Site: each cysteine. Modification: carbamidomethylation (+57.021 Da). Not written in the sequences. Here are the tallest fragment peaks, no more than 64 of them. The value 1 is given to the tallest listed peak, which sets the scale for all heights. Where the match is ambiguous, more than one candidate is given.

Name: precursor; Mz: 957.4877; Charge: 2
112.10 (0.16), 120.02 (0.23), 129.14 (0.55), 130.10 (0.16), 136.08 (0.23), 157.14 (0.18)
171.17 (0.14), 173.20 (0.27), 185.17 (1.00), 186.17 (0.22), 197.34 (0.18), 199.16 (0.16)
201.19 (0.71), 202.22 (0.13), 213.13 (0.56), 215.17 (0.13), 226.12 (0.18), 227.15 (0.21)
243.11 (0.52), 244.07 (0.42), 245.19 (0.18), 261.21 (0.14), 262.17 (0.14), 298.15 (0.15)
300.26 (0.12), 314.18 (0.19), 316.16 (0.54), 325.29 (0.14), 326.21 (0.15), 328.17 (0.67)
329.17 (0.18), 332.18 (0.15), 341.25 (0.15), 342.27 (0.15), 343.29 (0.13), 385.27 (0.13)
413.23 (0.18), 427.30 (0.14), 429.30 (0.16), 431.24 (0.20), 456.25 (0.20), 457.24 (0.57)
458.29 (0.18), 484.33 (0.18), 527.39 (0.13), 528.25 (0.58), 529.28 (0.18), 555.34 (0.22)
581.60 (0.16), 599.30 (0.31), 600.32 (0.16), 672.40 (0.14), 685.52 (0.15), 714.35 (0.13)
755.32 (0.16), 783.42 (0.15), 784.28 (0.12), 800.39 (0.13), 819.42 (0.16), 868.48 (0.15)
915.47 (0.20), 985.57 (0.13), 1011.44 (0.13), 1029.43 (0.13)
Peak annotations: [(261.21, "y2 +EL"), (332.18, "y3 +A"), (431.24, "y4 +V"), (672.40, "y6 +KL"), (213.13, "b2 +(+26.02)-SV"), (328.17, "b3 +D"), (457.24, "b4 +E"), (528.25, "b5 +A"), (599.30, "b6 +A"), (800.39, "b8 +NS"), (915.47, "b9 +D"), (243.11, "y2-H2O"), (314.18, "y3-H2O"), (413.23, "y4-H2O"), (783.42, "b8-NH3"), (1011.44, "b10-NH3"), (185.17, "a2"), (300.26, "a3"), (429.30, "a4"), (458.29, "b4 M+1"), (529.28, "b5 M+1"), (600.32, "b6 M+1")]
Candidates:
1. (+26.02)-SVDEAANSDIVDKLVAEL	0.90
Modified residues: an acetaldehyde adduct on the N-terminus
Calculated monoisotopic mass: 1912.9630 Da
Error: -1.1 ppm
Explained intensity: 44%
Bond coverage: 11 of 17
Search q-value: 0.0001
Residues the ladder does not order: S1-V2, N7-S8, I10-D12, K13-L14, E17-L18

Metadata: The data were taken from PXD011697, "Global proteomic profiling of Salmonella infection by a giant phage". Sample conditions: organism: Salmonella enterica serovar Typhimurium; material: cells; medium: M9CA medium with glucose. The protease here was trypsin. The spectra were recorded on Orbitrap Fusion Lumos. Fragment tolerance: 0.5 m/z.